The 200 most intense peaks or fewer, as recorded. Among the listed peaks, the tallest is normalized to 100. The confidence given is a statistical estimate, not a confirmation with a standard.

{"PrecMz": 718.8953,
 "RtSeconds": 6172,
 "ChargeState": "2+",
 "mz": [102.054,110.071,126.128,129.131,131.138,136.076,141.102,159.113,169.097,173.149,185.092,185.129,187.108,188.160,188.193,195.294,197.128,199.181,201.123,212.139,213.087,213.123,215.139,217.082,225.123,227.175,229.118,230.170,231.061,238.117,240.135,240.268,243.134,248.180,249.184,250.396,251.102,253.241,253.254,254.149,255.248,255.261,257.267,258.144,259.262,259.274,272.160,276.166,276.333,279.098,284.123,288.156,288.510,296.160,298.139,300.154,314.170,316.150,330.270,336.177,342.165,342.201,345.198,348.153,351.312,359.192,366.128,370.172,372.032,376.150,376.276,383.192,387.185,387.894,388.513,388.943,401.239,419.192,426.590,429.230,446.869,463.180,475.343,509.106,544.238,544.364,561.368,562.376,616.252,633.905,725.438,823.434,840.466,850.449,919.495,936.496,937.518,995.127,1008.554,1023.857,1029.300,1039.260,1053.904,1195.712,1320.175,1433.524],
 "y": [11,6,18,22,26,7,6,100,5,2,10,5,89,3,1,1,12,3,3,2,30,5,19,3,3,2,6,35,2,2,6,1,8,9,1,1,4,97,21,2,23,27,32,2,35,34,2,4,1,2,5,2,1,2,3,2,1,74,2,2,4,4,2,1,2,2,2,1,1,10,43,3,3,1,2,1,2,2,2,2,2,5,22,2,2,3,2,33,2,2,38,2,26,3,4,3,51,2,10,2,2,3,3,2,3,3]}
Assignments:
376.276 y1
475.343 y2
562.376 y3
725.438 y4
840.466 y5
937.518 y6
1008.554 y7
187.108 b2
316.150 b3
429.230 b4
544.364 y3-H2O
823.434 y5-NH3
169.097 b2-H2O
298.139 b3-H2O
159.113 a2
288.156 a3
401.239 a4
185.092 int(PD-CO)
185.129 int(IA)
201.123 int(VE-CO)
213.087 int(PD)
215.139 int(EI-CO)
225.123 int(EI-H2O)
229.118 int(VE)
243.134 int(EI)
251.102 int(YS)
279.098 int(DY)
284.123 int(APD)
296.160 int(EIA-H2O)
314.170 int(EIA)
342.201 int(VEI)
366.128 int(DYS)
376.150 int(PDY)
463.180 int(PDYS)
102.054 Imm-E
136.076 Imm-Y
230.170 whole tag
126.128 tag reporter
129.131 tag reporter
131.138 tag reporter
Possible sequences:
1. SVEIAPDYSVK[TMT6plex]: very strong
Chemical formula: C62[13C]4H106N13[15N]O21 | Bonds covered: 9 of 10 | Protein: VWFD domain-containing protein (MGAL_10B075027, A0A8B6DL53) | Position in protein: 1102-1112 | Taxon: Mytilus galloprovincialis

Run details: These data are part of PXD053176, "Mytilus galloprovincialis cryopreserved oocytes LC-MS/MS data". The analysed material came from Mytilus galloprovincialis. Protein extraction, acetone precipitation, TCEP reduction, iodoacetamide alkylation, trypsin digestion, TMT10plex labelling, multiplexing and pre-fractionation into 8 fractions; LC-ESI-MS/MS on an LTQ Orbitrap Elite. Conditions of this sample: material: oocytes; multiplexed conditions: seawater control, DMSO 1.5 M, ethylene glycol 1.5 M, each cryoprotectant with flash freezing or monitored slow freezing; fraction: 1. Digested with trypsin. Tandem mass spectra were obtained on LTQ Orbitrap Elite.